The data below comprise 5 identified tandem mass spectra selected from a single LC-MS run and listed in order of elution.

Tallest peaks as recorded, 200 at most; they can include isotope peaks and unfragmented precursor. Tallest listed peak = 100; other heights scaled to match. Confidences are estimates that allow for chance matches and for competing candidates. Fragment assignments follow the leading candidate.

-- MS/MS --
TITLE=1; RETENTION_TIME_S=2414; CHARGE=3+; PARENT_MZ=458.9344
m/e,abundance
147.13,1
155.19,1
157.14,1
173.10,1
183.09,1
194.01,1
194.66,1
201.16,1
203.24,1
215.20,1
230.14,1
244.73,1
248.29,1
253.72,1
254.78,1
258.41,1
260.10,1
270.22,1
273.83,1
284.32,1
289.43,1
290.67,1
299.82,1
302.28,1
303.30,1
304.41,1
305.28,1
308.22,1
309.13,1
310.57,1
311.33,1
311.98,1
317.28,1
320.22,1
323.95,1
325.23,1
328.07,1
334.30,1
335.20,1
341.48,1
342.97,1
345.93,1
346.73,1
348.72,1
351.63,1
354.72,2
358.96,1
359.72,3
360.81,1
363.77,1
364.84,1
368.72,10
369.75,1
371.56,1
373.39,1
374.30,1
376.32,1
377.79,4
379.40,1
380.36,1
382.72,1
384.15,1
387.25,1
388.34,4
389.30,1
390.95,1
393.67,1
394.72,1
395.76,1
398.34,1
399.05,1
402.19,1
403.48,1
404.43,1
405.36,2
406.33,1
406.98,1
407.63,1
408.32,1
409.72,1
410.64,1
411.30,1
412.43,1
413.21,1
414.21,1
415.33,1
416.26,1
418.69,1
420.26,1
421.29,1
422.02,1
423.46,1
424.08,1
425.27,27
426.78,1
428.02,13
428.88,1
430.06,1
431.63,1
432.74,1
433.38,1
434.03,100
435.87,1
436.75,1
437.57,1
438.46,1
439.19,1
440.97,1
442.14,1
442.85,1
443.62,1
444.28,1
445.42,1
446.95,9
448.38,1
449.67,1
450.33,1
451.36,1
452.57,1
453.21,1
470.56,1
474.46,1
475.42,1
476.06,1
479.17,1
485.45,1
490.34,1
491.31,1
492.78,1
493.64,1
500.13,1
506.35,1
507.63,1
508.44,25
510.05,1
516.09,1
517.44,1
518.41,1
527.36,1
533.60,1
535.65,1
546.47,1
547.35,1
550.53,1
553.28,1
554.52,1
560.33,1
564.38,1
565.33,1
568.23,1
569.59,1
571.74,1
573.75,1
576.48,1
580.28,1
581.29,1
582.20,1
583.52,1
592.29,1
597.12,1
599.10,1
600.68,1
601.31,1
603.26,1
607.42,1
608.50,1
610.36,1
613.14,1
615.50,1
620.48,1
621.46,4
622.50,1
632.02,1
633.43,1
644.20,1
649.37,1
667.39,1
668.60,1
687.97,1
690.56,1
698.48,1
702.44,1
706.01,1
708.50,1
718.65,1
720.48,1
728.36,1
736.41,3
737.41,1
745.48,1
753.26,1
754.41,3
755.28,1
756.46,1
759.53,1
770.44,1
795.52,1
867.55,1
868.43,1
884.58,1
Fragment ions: 508.44 y2, 621.46 y3, 754.41 b5, 377.79 b5++, 434.03 b6++, 736.41 b5-H2O, 368.72 b5-H2O++, 425.27 b6-H2O++, 622.50 y3 isotope, 737.41 b5-H2O isotope, 755.28 b5 isotope
Likeliest peptide: [TMTpro]-AGM[Oxidation]SSLK[TMTpro]G
Confidence: strong
Other candidates: none found
Mass error: -1.5 ppm
Intensity explained: 73%
Source protein: T-complex protein 1 subunit zeta (CCT6A, P40227)

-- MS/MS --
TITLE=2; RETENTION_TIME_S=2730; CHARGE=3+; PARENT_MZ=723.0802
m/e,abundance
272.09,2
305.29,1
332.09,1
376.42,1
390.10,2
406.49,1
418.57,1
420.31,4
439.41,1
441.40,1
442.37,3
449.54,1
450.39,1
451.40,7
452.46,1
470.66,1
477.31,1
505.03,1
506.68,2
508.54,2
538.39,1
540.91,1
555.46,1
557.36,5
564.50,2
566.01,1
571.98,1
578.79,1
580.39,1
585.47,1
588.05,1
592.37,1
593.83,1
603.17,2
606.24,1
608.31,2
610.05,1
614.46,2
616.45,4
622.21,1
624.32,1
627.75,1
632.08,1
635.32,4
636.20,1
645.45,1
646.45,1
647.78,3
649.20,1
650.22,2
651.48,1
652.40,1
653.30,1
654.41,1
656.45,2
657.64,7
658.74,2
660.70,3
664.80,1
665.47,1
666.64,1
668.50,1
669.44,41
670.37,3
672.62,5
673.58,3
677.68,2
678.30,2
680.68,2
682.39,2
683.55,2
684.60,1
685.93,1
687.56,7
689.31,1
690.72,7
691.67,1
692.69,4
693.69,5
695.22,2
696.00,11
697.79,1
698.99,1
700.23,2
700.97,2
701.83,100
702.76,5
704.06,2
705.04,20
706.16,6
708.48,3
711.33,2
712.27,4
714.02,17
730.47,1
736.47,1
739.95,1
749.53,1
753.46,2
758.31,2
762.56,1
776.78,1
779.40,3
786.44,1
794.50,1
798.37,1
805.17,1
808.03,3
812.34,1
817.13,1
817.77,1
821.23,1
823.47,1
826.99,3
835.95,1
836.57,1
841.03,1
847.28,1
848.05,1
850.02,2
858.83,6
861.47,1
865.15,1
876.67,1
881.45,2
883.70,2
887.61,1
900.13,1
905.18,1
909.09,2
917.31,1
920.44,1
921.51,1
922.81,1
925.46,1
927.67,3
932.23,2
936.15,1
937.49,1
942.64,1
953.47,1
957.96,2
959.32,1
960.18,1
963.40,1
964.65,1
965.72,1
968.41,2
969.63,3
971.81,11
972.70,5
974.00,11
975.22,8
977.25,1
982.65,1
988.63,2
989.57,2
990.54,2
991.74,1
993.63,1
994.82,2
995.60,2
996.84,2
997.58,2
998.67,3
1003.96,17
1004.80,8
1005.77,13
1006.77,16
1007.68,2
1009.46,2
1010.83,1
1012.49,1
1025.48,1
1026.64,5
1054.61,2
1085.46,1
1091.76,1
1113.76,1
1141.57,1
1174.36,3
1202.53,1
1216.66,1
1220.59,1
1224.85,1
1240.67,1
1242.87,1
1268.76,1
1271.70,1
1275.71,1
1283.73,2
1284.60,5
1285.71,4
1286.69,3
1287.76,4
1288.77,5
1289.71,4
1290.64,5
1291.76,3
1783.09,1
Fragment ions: 451.40 y1, 442.37 y2++, 557.36 y4++, 808.03 y8++, 1284.60 b8, 669.44 y6-H2O++, 452.46 y1 isotope, 1285.71 b8 isotope
Likeliest peptide: [TMTpro]-M[Oxidation]TVC[Carbamidomethyl]LETEK[TMTpro]K[TMTpro]
Confidence: strong
Other candidates: none found
Mass error: -1.0 ppm
Intensity explained: 11%
Source protein: Biliverdin reductase A (BLVRA, P53004)

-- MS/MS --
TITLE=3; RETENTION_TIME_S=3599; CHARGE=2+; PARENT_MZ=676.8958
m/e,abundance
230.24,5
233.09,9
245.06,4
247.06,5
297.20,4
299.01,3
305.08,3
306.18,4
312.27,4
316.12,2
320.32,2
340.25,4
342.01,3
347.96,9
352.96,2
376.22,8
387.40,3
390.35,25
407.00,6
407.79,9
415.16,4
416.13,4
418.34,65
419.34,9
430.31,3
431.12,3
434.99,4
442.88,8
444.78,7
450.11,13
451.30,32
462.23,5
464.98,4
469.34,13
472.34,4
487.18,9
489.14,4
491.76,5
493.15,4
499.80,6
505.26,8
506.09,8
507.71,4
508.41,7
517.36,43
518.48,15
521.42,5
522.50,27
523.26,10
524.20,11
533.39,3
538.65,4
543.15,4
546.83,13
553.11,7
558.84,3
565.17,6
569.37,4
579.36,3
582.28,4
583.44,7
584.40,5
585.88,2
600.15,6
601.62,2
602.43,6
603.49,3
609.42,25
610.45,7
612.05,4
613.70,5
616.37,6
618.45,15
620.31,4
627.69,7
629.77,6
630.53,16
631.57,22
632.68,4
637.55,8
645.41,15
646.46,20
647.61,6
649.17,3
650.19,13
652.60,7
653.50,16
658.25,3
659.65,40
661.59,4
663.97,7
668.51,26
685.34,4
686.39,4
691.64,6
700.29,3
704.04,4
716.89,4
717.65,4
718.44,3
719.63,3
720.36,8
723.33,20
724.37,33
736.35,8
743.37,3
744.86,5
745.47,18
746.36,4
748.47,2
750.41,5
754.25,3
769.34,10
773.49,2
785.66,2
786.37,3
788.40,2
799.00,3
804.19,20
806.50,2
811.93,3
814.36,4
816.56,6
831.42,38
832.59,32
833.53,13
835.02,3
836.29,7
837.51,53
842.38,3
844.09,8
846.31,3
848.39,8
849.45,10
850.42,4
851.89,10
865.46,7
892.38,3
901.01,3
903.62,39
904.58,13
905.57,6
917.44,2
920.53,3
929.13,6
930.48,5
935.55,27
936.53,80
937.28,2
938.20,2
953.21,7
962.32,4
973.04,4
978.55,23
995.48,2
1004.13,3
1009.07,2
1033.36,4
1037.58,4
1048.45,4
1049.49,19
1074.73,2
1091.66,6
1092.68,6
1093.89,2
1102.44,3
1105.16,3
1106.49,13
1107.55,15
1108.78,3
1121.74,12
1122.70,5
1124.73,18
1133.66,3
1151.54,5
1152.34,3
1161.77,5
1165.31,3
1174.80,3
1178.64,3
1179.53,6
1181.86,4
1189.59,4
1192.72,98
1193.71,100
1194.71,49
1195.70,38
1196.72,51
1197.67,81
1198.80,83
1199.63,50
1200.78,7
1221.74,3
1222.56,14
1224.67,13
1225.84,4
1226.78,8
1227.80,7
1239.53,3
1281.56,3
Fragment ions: 723.33 y6, 935.55 y8, 418.34 b1, 517.36 b2, 630.53 b3, 831.42 b5, 1091.66 b7, 1178.64 b8, 390.35 a1, 419.34 b1 isotope, 518.48 b2 isotope
Likeliest peptide: [TMTpro]-LVISNPYSR
Confidence: strong
Other candidates: none found
Mass error: -1.0 ppm
Intensity explained: 12%
Source protein: DDB1- and CUL4-associated factor 6 (DCAF6, Q58WW2)

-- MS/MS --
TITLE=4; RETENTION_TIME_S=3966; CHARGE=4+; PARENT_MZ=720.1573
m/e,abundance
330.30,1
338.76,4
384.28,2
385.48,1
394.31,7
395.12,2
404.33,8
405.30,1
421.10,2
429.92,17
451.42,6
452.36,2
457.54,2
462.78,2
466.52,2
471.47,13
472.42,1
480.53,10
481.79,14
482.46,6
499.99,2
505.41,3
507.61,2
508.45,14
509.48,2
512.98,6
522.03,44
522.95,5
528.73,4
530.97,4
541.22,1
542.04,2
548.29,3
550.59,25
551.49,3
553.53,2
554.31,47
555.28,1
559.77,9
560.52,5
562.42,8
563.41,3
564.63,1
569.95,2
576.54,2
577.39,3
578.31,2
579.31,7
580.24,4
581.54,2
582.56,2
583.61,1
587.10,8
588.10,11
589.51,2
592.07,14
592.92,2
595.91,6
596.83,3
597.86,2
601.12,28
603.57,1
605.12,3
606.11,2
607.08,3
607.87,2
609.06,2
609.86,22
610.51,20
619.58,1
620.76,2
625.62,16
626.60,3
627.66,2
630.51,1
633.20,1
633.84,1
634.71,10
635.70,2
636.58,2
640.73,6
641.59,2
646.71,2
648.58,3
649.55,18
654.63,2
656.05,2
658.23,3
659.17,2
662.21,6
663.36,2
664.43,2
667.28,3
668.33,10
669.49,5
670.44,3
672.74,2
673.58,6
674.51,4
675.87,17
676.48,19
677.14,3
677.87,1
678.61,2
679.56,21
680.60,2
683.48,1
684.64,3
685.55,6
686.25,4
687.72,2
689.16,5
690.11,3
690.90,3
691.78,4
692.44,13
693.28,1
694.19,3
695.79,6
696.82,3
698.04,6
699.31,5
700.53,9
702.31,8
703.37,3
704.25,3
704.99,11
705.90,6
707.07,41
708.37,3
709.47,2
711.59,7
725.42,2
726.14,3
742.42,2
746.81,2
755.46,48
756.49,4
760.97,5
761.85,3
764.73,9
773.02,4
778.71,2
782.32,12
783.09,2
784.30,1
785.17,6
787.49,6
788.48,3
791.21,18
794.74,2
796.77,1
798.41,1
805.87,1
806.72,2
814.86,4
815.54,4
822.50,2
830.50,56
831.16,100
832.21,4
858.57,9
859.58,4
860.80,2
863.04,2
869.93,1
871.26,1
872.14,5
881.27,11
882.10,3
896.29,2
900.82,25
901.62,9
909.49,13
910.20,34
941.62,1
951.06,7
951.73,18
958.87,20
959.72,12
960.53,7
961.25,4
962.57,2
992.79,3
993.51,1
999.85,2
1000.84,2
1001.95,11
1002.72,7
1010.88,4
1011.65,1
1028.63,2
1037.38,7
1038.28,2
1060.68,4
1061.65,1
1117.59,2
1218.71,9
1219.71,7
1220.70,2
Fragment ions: 451.42 y1, 508.45 y2, 579.31 y3, 962.57 y7, 481.79 y7++, 625.62 y9++, 675.87 y10++, 782.32 y12++, 522.03 y12+++, 830.50 y13++, 554.31 y13+++, 881.27 y14++, 909.49 y15++, 404.33 b1, 505.41 b2, 562.42 b3, 787.49 b5, 858.57 b6, 1060.68 b8, 1117.59 b9, 1218.71 b10, 764.73 b13++, 958.87 b16++, 649.55 b11-H2O++, 755.46 b13-H2O++, 405.30 b1 isotope, 452.36 y1 isotope, 509.48 y2 isotope, 563.41 b3 isotope, 788.48 b5 isotope, 859.58 b6 isotope, 1061.65 b8 isotope, 1219.71 b10 isotope
Likeliest peptide: [TMTpro]-VTGPQATTGTPLVTMRPASQAGK[TMTpro]
Confidence: very strong
Other candidates: none found
Mass error: -1.3 ppm
Intensity explained: 31%
Source protein: Host cell factor 1 (HCFC1, P51610)

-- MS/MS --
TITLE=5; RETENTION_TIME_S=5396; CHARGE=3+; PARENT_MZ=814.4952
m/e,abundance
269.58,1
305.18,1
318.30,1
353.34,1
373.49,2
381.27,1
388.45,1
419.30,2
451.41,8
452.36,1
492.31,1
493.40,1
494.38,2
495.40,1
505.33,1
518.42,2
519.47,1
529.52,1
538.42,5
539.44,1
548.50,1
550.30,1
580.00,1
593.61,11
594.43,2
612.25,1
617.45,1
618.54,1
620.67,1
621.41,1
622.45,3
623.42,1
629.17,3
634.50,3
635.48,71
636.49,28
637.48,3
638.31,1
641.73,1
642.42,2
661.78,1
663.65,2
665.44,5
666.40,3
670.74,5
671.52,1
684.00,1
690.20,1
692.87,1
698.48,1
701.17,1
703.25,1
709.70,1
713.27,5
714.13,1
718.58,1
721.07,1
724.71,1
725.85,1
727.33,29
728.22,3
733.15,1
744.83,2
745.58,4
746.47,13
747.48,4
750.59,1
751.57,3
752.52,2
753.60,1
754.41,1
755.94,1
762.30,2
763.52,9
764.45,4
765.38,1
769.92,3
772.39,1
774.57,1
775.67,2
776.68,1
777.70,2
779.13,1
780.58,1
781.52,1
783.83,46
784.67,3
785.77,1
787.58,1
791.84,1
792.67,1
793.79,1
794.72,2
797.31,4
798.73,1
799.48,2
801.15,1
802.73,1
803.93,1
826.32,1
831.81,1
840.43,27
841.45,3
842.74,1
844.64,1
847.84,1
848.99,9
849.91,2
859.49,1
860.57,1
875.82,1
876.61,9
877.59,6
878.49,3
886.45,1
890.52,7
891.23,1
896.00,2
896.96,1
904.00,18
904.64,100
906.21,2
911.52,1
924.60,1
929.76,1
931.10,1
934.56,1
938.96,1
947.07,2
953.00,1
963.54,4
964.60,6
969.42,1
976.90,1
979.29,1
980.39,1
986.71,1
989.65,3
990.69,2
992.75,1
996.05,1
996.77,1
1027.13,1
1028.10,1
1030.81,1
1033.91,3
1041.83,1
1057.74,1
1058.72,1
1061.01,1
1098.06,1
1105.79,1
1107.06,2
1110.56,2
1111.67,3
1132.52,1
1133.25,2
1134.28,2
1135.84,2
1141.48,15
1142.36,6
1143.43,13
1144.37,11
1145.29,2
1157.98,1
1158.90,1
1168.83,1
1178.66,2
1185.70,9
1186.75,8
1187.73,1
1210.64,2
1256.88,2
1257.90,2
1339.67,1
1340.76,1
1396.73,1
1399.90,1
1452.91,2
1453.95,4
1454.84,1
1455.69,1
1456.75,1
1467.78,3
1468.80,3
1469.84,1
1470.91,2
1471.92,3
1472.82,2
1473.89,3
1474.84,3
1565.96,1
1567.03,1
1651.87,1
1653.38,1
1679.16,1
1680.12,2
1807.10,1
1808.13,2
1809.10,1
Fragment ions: 451.41 y1, 538.42 y2, 635.48 y3, 763.52 y4, 876.61 y5, 989.65 y6, 629.17 y9++, 1185.70 b8, 593.61 b8++, 1452.91 b11, 727.33 b11++, 783.83 b12++, 840.43 b13++, 904.00 b14++, 745.58 y4-H2O, 746.47 y4-NH3, 452.36 y1 isotope, 539.44 y2 isotope, 636.49 y3 isotope, 747.48 y4-NH3 isotope, 764.45 y4 isotope, 877.59 y5 isotope, 990.69 y6 isotope, 1186.75 b8 isotope
Likeliest peptide: [TMTpro]-SLREPVAQPGLLLQPSK[TMTpro]
Confidence: very strong
Other candidates: none found
Mass error: -1.0 ppm
Intensity explained: 43%
Source protein: Protein TANC1 (TANC1, Q9C0D5)

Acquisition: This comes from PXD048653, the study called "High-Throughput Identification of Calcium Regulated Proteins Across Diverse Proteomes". The sample comes from Homo sapiens. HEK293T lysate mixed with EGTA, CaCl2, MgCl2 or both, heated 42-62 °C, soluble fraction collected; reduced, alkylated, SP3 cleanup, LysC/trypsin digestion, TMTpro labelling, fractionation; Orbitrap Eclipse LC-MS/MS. Cleaved with trypsin. Spectra were acquired by CID fragmentation; the instrument was Orbitrap Eclipse. Expect fragment mass errors of up to 0.5 m/z.